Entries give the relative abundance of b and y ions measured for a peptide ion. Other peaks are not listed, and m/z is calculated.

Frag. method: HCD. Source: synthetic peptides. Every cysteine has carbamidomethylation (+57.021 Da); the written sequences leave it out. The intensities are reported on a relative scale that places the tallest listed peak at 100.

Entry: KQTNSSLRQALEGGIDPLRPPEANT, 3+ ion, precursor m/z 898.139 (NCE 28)
1336.686: 1 y13+;
1282.657: 4 y24++;
1218.628: 9 y23++;
1168.104: 2 y22++;
1111.082: 1 y21++;
1109.559: 5 y10+;
1067.566: 1 y20++;
1033.061: 7 b19++;
994.532: 18 y9+;
898.469: 100 b17++;
897.479: 3 y8+;
849.942: 20 b16++;
792.429: 7 b15++;
784.395: 1 y7+;
735.887: 5 b14++;
707.376: 2 b13++;
678.865: 7 b12++;
628.294: 7 y6+;
614.344: 3 b11++;
557.802: 2 b10++;
257.161: 2 b2+

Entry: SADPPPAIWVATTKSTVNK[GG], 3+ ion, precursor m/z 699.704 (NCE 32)
1348.722: 18 y11+;
1162.643: 11 y10+;
1063.574: 33 y9+;
1034.531: 7 b10+;
992.537: 15 y8+;
912.504: 69 y16++;
891.489: 13 y7+;
863.978: 100 y15++;
815.452: 13 y14++;
790.442: 15 y6+;
749.383: 10 b8+;
662.347: 33 y5+;
636.299: 9 b7+;
474.267: 10 y3+;
375.199: 46 y2+;
274.103: 59 b3+;
261.156: 54 y1+;
159.076: 66 b2+;
131.081: 73 y1++

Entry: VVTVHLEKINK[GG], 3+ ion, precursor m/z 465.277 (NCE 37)
1094.632: 3 y8+;
995.563: 28 y7+;
906.541: 3 b8+;
858.504: 53 y6+;
778.446: 3 b7+;
745.420: 49 y5+;
649.403: 3 b6+;
647.878: 6 y10++;
616.378: 32 y4+;
598.343: 23 y9++;
547.819: 10 y8++;
536.319: 8 b5+;
498.285: 100 y7++;
488.283: 20 y3+;
375.199: 62 y2+;
300.192: 15 b3+;
261.156: 81 y1+;
199.144: 55 b2+

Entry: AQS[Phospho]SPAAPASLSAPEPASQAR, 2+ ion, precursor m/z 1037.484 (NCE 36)
1620.834: 7 y17+;
1523.781: 3 y16+;
1452.744: 10 y15+;
1381.707: 100 y14+;
1284.654: 6 y13+;
1213.617: 14 y12+;
1126.585: 13 y11+;
1013.501: 32 y10+;
926.469: 19 y9+;
855.432: 52 y8+;
758.379: 2 y7+;
691.357: 4 y14++;
629.337: 41 y6+;
461.247: 3 y4+;
374.215: 2 y3+;
367.101: 1 b3+;
246.156: 2 y2+;
200.103: 9 b2+;
175.119: 5 y1+

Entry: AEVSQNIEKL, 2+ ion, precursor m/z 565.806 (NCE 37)
1059.568: 1 y9+;
930.525: 16 y8+;
831.457: 33 y7+;
744.425: 5 y6+;
742.373: 1 b7+;
629.289: 1 b6+;
616.366: 11 y5+;
502.324: 7 y4+;
389.239: 15 y3+;
387.187: 2 b4+;
300.155: 6 b3+;
260.197: 33 y2+;
201.087: 100 b2+;
132.102: 4 y1+

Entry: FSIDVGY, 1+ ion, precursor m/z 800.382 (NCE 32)
619.309: 5 b6+;
562.287: 4 b5+;
463.219: 100 b4+;
338.171: 7 y3+;
239.103: 28 y2+;
235.108: 64 b2+;
182.081: 12 y1+

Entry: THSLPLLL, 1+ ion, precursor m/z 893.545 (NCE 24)
792.498: 3 y7+;
762.451: 100 b7+;
655.439: 11 y6+;
649.367: 35 b6+;
568.407: 15 y5+;
536.283: 4 b5+;
455.323: 72 y4+;
439.230: 91 b4+;
326.146: 14 b3+;
245.186: 2 y2+;
239.114: 12 b2+

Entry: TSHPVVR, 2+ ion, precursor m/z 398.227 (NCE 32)
607.367: 8 y5+;
470.309: 100 y4+;
373.256: 4 y3+;
347.703: 1 y6++;
326.146: 6 b3+;
304.187: 16 y5++;
274.187: 2 y2+;
235.658: 5 y4++;
189.087: 2 b2+;
175.119: 14 y1+

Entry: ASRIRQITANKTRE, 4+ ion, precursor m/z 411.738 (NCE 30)
718.384: 4 y6+;
647.347: 12 y5+;
620.368: 5 b11++;
556.320: 56 b10++;
533.304: 30 y4+;
499.630: 3 b13+++;
499.299: 58 b9++;
463.780: 44 b8++;
447.597: 3 b12+++;
428.262: 2 b4+;
413.256: 21 b7++;
405.209: 100 y3+;
371.216: 3 b10+++;
359.696: 3 y6++;
356.714: 13 b6++;
324.177: 6 y5++;
315.178: 3 b3+;
309.523: 5 b8+++;
304.162: 13 y2+;
292.685: 9 b5++;
267.156: 8 y4++;
159.076: 1 b2+